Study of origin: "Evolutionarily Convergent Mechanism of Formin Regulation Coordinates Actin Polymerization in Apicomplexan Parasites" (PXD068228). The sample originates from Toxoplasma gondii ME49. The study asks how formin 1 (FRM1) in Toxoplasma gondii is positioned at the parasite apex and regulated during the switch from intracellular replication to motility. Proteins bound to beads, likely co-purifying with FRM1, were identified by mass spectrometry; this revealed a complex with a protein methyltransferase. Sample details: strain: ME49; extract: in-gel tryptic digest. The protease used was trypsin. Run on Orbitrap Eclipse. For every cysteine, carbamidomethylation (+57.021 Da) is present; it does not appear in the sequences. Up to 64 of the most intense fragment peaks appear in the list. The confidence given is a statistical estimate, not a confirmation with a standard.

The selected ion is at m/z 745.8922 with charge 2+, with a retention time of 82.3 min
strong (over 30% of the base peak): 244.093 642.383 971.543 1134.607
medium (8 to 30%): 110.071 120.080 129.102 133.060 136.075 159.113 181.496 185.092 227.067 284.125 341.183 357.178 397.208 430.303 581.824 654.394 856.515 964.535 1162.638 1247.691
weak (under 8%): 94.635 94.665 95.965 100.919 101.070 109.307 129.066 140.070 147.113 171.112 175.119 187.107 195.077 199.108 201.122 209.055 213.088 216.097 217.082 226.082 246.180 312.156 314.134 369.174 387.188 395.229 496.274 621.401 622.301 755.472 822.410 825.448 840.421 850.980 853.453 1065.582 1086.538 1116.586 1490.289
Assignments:
y1 +K	147.11
y2 +V	246.18
y4 +AI	430.30
y6 +PD	642.38
y7 +L	755.47
y8 +T	856.52
y9 +D	971.54
y10 +Y	1134.61
y11 +I	1247.69
b2 +DQ	244.09
b3 +I	357.18
y1-H2O	129.10
y10-H2O	1116.59
b2-H2O	226.08
b2-NH3	227.07
a2	216.10
PD-CO internal	185.09
PD internal	213.09
DT internal	217.08
PDA internal	284.13
LPDA internal	397.21
PDAIV internal	496.27
imm Q	101.07
imm Y	136.08
Shortlist:
- DQIYDTLPDAIVK: secure
Modified residues: none; Chemical formula: C67H107N15O23; Calculated monoisotopic mass: 1489.7664 Da; Mass error: +2.3 ppm; Intensity explained: 64%; Bonds covered: 9 of 12; From protein: Uncharacterized protein (TGME49_213010, S8GRI2); Measured neutral mass: 1489.770 Da; Order not shown by the fragments: D1-Q2, P8-D9, A10-I11
Likely co-fragmented peptide: ETGVIDKQTTPTDIDLIFTK (3+, m/z 745.73): b4 387.19, y3 395.23, y5 621.40, y8 964.54, y9 1065.58, y10 1162.64